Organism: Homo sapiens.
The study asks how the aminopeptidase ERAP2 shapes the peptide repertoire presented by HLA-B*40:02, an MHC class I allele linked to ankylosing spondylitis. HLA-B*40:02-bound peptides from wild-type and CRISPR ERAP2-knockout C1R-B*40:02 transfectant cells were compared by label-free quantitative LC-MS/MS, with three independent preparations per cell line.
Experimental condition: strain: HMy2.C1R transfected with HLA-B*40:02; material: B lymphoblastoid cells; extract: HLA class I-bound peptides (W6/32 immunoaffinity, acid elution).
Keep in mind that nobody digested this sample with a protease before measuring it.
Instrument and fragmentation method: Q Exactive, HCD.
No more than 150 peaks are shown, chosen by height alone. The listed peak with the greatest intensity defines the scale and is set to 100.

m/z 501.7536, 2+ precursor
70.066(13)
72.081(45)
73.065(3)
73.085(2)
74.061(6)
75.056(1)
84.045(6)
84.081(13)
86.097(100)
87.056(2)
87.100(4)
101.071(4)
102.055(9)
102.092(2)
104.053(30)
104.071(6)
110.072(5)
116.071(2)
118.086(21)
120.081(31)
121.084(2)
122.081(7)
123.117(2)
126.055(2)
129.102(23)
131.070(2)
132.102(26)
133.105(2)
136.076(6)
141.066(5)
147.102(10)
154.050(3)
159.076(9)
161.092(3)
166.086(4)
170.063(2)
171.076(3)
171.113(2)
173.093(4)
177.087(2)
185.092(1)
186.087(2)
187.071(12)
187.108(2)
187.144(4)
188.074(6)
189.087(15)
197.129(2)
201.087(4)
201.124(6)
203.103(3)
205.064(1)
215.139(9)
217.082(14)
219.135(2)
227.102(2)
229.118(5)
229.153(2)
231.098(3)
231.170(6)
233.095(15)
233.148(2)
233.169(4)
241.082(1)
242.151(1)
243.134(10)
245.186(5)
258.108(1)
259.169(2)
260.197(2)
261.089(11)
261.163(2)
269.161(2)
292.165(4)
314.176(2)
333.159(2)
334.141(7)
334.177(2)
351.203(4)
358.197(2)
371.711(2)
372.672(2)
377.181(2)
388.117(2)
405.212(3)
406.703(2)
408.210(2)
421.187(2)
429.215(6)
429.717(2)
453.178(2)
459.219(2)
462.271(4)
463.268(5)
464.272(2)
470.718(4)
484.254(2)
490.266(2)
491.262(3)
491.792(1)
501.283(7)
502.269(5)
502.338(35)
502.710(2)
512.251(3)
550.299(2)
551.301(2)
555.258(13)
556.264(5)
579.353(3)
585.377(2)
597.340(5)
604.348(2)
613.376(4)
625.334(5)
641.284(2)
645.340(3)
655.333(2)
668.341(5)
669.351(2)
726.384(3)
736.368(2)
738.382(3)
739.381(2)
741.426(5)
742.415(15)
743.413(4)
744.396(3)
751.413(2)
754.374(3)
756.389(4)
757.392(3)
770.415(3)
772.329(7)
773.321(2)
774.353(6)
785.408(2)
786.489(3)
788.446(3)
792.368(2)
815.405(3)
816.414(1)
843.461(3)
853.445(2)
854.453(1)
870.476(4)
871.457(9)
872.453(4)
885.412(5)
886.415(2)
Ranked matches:
- MEYKGYLV - very high
Modified residues: none; Elemental formula: C47H71N9O13S; Monoisotopic mass: 1001.4892 Da; Precursor mass error: +3.4 ppm; Share of listed intensity explained: 38%; Cleavages seen: 5 of 7; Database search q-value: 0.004; Protein: Small nuclear ribonucleoprotein F (SNRPF, P62306); Taxon: Homo sapiens; Neutral mass: 1001.493 Da; Residues the ladder does not order: K4-Y6
Peak annotations:
* 86.097 = immonium L/I
* 72.081 = immonium V
* 104.053 = immonium M
* 118.086 = y1
* 233.095 = a2
* 742.415 = y6
* 84.081 = immonium K-NH3
* 261.089 = b2
* 871.457 = y7
* 102.055 = immonium E
* 772.329 = b6
* 136.076 = immonium Y
* 84.045 = immonium E-H2O
* 231.170 = y2
* 885.412 = b7
* 743.413 = y6 iso1
* 87.100 = immonium L/I iso1
* 872.453 = y7 iso1
* 462.271 = int(KGYL)
* 579.353 = y5
* 512.251 = int(YKGY)
* 853.445 = y7-H2O
* 334.177 = int(GYL)
* 886.415 = b7 iso1
* 371.711 = y6^2+
* 73.085 = immonium V iso1
* 854.453 = y7-H2O iso1
Likely co-fragmented peptide: GEFLGM[Oxidation]KGF [z=2] - y1 166.086, b2 187.071, b3 334.141, y3 351.203, y5 555.258, y6 668.341